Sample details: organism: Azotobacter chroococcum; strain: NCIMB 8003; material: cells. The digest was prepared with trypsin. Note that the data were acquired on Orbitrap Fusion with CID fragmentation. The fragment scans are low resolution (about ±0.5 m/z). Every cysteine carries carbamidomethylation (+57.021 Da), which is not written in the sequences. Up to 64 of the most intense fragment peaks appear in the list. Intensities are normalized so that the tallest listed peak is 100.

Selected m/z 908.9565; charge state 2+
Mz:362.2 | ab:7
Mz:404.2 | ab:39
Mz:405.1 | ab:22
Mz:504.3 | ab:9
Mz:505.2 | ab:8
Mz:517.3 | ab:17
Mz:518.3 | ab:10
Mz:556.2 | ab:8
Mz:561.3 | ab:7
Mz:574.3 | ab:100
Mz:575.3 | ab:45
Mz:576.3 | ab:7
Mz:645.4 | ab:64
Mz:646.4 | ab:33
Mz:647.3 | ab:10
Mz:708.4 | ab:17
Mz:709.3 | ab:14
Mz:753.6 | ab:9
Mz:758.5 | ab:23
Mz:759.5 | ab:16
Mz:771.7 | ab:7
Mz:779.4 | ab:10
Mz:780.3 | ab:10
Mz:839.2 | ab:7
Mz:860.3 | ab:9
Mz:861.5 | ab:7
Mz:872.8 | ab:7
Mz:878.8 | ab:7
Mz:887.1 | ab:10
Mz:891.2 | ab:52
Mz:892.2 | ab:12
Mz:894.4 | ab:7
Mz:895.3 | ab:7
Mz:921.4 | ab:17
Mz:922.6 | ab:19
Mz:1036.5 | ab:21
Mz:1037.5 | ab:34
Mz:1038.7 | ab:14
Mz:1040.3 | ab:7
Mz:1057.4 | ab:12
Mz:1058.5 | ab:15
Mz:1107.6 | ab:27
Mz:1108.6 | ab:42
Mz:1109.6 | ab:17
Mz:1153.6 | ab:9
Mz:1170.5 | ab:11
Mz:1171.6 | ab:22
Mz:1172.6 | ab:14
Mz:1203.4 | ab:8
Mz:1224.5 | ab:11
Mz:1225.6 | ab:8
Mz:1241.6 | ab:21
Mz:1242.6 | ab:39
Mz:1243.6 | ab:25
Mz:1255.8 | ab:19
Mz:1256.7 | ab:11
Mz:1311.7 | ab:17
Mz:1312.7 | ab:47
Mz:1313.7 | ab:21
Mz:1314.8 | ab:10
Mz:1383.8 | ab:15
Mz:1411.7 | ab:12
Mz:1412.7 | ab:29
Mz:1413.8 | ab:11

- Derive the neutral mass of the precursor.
  It comes to 1815.898 Da, via (m/z − 1.00728) × 2.

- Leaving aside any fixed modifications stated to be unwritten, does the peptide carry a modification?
  No.

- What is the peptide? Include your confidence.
  TFDAAGFADYLAGLTQR
Confidence in the match: 99%
Other possibilities: none found

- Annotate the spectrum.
  404.2: y3, 517.3: y4, 574.3: y5, 645.4: y6, 758.5: y7, 921.4: y8, 1036.5: y9, 1107.6: y10, 1311.7: y12, 1172.6: b11, 1243.6: b12, 575.3: y5 isotope, 646.4: y6 isotope

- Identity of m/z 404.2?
  m/z 404.2 is y3: the last 3 residues (TQR), charge 1+.

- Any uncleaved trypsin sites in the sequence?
  No site was missed.

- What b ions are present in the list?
  b11 and b12.